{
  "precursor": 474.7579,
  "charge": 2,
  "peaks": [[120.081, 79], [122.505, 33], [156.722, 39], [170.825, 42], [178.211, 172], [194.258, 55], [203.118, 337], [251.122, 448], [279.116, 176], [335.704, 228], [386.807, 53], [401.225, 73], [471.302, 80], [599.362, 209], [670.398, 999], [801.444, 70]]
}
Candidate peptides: {"FMAGAAKPR": "99%"}
Modified residues: none
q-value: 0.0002
Precursor neutral mass: 947.501 Da
Marked peaks: 471.302: y4, 599.362: y6 +GA, 670.398: y7 +A, 335.704: y7++, 801.444: y8 +M, 401.225: y8++, 279.116: b2 +FM, 251.122: a2, 120.081: Imm-F

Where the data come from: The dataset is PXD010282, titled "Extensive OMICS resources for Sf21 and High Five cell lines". The study's record names Spodoptera frugiperda and Trichoplusia ni. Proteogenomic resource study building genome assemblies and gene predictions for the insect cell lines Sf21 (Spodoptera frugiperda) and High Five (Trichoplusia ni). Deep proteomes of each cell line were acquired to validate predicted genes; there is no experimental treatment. Conditions of this sample: strain: High Five; material: cells; extract: tryptic peptides, high pH reversed-phase prefractionated; method: MaxQuant Andromeda peak list, HCD FTMS. The peptides come from proteins digested with trypsin. Note that fragments of known charge are reported as if singly charged.